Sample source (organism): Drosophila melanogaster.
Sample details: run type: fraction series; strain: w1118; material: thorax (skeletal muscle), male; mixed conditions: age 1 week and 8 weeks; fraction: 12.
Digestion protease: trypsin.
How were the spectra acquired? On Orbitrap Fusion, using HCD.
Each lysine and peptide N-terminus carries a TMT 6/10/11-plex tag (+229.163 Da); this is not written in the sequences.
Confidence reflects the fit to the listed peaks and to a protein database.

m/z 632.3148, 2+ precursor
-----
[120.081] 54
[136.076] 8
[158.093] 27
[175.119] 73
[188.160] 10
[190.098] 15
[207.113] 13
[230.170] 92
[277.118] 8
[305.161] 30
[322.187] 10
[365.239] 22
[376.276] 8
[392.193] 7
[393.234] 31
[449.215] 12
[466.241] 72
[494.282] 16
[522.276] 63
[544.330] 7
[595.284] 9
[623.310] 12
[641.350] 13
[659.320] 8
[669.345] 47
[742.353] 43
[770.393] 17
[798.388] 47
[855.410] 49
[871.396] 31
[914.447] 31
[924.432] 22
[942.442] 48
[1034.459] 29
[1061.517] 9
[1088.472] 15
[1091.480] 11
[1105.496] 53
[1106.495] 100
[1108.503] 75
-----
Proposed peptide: YEFEGSFR
Posterior probability: 99%
Formula: C56[13C]4H83N12[15N]O17; Calculated monoisotopic mass: 1262.6134 Da; Precursor error: +1.3 ppm; Matched intensity: 72%; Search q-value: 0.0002; Precursor neutral mass: 1262.615 Da; Stretches of unproven order: none
Annotated peaks:
-----
[120.081] 54 = imm. F
[136.076] 8 = imm. Y
[158.093] 27 = y1-NH3
[175.119] 73 = y1
[188.160] 10 = ?
[190.098] 15 = ?
[207.113] 13 = ?
[230.170] 92 = tag ion
[277.118] 8 = EF internal
[305.161] 30 = y2-NH3
[322.187] 10 = y2
[365.239] 22 = a1
[376.276] 8 = ?
[392.193] 7 = y3-NH3
[393.234] 31 = b1
[449.215] 12 = y4-NH3
[466.241] 72 = y4
[494.282] 16 = a2
[522.276] 63 = b2
[544.330] 7 = ?
[595.284] 9 = y5
[623.310] 12 = p-H2O²⁺
[641.350] 13 = a3
[659.320] 8 = ?
[669.345] 47 = b3
[742.353] 43 = y6
[770.393] 17 = a4
[798.388] 47 = b4
[855.410] 49 = b5
[871.396] 31 = y7
[914.447] 31 = a6
[924.432] 22 = b6-H2O
[942.442] 48 = b6
[1034.459] 29 = ?
[1061.517] 9 = ?
[1088.472] 15 = ?
[1091.480] 11 = ?
[1105.496] 53 = ?
[1106.495] 100 = ?
[1108.503] 75 = ?
-----